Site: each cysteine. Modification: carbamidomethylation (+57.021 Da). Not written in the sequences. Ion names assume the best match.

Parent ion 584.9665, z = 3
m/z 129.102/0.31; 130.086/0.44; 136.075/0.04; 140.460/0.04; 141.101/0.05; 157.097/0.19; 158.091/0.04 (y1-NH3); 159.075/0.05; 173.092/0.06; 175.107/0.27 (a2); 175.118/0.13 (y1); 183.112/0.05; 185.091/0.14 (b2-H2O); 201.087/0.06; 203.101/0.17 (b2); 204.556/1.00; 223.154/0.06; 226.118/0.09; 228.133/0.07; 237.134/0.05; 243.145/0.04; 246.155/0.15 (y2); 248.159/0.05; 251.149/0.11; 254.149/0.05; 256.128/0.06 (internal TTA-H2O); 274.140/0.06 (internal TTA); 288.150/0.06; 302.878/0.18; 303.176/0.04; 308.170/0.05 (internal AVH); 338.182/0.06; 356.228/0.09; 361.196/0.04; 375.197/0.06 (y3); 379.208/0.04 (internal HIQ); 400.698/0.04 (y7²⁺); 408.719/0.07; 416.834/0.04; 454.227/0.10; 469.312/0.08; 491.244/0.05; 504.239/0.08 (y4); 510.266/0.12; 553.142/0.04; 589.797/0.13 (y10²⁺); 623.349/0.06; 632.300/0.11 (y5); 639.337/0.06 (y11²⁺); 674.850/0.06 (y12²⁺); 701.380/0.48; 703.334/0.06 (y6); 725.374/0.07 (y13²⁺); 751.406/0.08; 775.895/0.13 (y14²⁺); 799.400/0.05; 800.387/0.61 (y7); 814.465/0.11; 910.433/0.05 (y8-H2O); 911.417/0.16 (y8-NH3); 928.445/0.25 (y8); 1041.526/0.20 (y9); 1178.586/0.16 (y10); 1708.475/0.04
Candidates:
1. TTTTAVHIQPAQEQ[+0.9840]AR, probability 0.99
Mods: deamidation on Q14
Formula: C73H121N23O27
Precursor mass error: -1.5 ppm
Share of listed intensity explained: 42%
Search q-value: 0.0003
Protein's organism: Mus musculus
Order taken from the database: none

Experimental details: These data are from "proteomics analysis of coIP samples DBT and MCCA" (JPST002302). The sample originates from Mus musculus. Sample details: genotype: wild type; treatment: anti-MCCA antibody pull-down. The digest was prepared with trypsin. Fragmentation was carried out by HCD, with Q Exactive as the instrument.